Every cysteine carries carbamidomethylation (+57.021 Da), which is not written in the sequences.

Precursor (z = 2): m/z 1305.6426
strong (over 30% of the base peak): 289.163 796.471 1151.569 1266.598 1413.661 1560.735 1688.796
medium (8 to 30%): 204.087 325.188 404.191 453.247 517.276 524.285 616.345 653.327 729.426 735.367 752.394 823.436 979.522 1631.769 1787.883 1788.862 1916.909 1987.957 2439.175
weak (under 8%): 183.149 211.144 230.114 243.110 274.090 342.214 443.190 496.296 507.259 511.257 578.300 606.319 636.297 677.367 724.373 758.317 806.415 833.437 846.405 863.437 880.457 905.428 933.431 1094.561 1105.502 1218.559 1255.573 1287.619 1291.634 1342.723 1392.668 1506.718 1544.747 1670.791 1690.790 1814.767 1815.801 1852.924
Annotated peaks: 183.149 (internal PL-CO), 211.144 (internal PL), 243.110 (internal NQ), 289.163 (y2), 325.188 (internal PLN), 404.191 (y3), 443.190 (internal NQAE), 453.247 (internal PLNQ), 517.276 (y4), 524.285 (internal PLNQA), 606.319 (b6-NH3), 616.345 (y5), 653.327 (internal PLNQAE), 677.367 (b7-NH3), 729.426 (y6), 806.415 (b8-NH3), 823.436 (b8), 979.522 (b10), 1094.561 (y9), 1151.569 (y10), 1266.598 (y11), 1413.661 (y12), 1560.735 (y13), 1631.769 (b16), 1670.791 (y15-H2O), 1688.796 (y15), 1787.883 (y16), 1916.909 (y17), 1987.957 (y18)
Proposed peptides:
#1 AVPLNQAEVGAFFN(+0.98)GDSYLVLDNR (99%)
Mods: deamidation on N14
Chemical formula: C117H176N30O38
Calculated mass: 2609.2762 Da
Precursor mass error: -2.1 ppm
Residues whose order the peaks leave open: A1-Q6, S17-Y18, N23-R24

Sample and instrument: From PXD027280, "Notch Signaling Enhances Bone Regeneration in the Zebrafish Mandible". The sample analysed here came from Danio rerio. Sample details: material: regenerating mandible tissue. The protease used was trypsin. Measured on Q Exactive HF. Fragments with a clear isotope pattern were recalculated as singly charged ions.